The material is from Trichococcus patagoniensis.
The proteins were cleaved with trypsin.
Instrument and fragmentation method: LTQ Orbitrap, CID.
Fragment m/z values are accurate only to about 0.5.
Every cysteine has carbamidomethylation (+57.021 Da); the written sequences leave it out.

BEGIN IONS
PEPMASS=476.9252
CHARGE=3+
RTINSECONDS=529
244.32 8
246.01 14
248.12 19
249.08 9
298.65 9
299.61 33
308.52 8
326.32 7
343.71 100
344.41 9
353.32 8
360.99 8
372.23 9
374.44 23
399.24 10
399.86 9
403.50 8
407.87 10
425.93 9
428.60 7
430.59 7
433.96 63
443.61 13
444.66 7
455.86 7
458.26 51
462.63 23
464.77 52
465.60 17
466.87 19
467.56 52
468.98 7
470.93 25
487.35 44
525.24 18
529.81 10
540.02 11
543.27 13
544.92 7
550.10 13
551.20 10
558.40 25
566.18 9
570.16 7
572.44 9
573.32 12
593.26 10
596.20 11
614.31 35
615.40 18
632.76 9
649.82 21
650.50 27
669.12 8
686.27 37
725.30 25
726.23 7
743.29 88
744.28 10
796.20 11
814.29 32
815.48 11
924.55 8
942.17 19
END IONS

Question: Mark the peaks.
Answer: [(343.71, "y6²⁺"), (743.29, "b6"), (433.96, "y11³⁺"), (487.35, "y4"), (686.27, "y6"), (614.31, "b5"), (814.29, "b7"), (650.50, "y11²⁺"), (525.24, "b4-H2O"), (246.01, "y2"), (443.61, "y8²⁺"), (543.27, "b4"), (596.20, "b5-H2O"), (744.28, "b6+i"), (407.87, "b7²⁺"), (572.44, "y10²⁺"), (372.23, "b6²⁺"), (244.32, "y4²⁺")]

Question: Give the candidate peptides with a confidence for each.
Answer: ERQEAEAQIKAR (secure, 99%)

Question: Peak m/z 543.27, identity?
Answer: m/z 543.27 corresponds to b4, i.e. the first 4 residues (ERQE), charge 1+.

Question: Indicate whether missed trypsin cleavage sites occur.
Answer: Yes: after R2 and K10 (2 in all).